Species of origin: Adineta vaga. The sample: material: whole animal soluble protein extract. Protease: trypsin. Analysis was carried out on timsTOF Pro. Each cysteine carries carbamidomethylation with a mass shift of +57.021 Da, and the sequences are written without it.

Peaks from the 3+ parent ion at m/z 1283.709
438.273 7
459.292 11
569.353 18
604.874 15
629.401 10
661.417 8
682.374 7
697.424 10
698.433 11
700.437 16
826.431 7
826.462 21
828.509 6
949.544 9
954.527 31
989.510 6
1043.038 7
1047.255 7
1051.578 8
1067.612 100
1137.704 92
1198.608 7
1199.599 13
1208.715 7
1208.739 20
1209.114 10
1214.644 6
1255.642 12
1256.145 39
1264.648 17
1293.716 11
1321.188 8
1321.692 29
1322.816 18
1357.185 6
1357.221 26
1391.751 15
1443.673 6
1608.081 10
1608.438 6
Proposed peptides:
- GVINSLLEQIPQTFANTQETETILAPVIQAGIQALK (high, 90%)
PTMs: none; Molecular formula: C172H286N44O55; Calculated monoisotopic mass: 3848.0935 Da; Bonds covered: 10 of 35
Labelled peaks:
459.292,y4
629.401,y6 +GI
700.437,y7 +A
1137.704,y11
569.353,y11++
1208.739,y12 +A
604.874,y12++
661.417,y13++ +L
1391.751,y26++
697.424,b7
826.462,b8 +E
954.527,b9 +Q
1067.612,b10 +I
438.273,internal PVIQ